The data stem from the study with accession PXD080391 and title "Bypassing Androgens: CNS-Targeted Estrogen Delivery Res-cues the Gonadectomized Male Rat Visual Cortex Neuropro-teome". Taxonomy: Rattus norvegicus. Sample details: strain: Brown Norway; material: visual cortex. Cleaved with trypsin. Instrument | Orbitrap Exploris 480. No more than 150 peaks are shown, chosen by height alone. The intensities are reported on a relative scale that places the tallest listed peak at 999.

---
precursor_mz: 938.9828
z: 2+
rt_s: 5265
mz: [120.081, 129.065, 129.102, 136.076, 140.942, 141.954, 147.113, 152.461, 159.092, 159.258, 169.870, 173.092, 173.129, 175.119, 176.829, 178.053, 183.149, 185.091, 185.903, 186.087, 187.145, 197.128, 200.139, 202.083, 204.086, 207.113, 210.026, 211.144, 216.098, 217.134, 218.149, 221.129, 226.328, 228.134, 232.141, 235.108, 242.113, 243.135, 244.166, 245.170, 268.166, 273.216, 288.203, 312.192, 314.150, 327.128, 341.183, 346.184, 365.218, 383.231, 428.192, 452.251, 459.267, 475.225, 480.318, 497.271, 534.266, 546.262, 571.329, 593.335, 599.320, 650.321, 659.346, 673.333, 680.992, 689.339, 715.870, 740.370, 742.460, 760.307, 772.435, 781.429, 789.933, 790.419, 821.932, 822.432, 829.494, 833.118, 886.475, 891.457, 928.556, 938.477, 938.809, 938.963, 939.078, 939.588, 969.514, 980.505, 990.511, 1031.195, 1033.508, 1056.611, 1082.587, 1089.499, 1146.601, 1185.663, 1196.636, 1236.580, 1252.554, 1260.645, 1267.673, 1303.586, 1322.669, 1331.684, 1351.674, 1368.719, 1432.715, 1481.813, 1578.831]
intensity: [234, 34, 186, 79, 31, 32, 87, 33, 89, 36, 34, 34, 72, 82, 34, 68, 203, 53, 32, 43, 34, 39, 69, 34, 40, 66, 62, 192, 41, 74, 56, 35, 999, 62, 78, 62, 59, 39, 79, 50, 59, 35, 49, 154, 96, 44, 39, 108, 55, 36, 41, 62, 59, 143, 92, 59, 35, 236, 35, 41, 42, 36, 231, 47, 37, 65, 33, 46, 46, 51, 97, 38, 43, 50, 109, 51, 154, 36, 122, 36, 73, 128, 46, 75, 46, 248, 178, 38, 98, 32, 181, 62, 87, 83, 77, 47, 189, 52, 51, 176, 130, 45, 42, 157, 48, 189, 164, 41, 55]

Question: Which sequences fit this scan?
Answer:
1. FSPLTANLM[+15.9949]NLLAENGR: almost certain, 99%

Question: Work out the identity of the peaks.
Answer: 120.081 F immonium, 175.119 y1, 207.113 a2, 232.141 y2, 235.108 b2, 312.192 int. PLT, 314.150 b3-H2O, 346.184 y3, 383.231 int. PLTA, 475.225 y4, 497.271 int. PLTAN, 546.262 y5, 599.320 b6-H2O, 659.346 y6, 772.435 y7, 789.933 y15-CH4SO++, 821.932 y15++, 822.432 y15++ isotope, 886.475 y8, 969.514 y9-CH4SO, 1033.508 y9, 1082.587 y10-CH4SO, 1146.601 y10, 1196.636 y11-CH4SO, 1260.645 y11, 1267.673 y12-CH4SO, 1368.719 y13-CH4SO, 1432.715 y13, 1481.813 y14-CH4SO

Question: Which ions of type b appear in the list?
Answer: b2.

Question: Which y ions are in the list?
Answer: y1, y2, y3, y4, y5, y6, y7, y8, y9, y10, y11, y13 and y15.

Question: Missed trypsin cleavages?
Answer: Zero.